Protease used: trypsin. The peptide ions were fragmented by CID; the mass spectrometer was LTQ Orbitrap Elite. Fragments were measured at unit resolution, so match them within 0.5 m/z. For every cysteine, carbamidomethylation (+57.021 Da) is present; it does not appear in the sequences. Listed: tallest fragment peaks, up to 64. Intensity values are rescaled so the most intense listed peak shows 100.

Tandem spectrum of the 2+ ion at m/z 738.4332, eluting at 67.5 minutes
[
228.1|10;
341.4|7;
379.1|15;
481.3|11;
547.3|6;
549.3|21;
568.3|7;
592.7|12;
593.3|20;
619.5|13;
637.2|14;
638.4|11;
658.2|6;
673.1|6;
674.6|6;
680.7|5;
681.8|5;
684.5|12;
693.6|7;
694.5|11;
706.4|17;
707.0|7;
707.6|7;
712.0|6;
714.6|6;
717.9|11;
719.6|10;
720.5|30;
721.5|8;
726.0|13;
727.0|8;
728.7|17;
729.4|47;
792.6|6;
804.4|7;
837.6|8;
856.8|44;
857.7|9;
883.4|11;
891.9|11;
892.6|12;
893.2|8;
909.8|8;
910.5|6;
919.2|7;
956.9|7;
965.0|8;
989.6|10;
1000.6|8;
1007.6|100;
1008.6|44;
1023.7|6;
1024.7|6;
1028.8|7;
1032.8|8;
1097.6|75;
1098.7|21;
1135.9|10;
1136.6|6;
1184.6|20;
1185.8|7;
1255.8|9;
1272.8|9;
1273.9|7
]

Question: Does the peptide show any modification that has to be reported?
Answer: None to report.

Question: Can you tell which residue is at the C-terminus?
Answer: Lysine (K).

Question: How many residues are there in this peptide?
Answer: Residue count: 13.

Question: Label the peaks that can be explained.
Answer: y5 = 547.3, y6 +H = 684.5, y9 +PLL = 1007.6, y10 +K = 1135.9, y10²⁺ = 568.3, b2 +LN = 228.1, b3 +I = 341.4, b7 = 792.6, b9 +HV = 1028.8, b11 +ED = 1272.8, y8-H2O = 892.6, y9-H2O = 989.6, b5-NH3 = 549.3, b11-NH3 = 1255.8, precursor-H2O²⁺ = 729.4, y9 13C = 1008.6, b11 13C = 1273.9

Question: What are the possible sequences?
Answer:
  LNIKPLLHVEDGK [99%]

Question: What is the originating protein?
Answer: DegV family protein with EDD domain (HNR31_001663, A0A7V9Z6C9), residues 186 to 198.

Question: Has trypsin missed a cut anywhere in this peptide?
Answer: It has none.

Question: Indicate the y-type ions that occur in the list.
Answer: y5, y6, y9 and y10.

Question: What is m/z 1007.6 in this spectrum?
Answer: m/z 1007.6 corresponds to y9, i.e. the last 9 residues (PLLHVEDGK), charge 1+.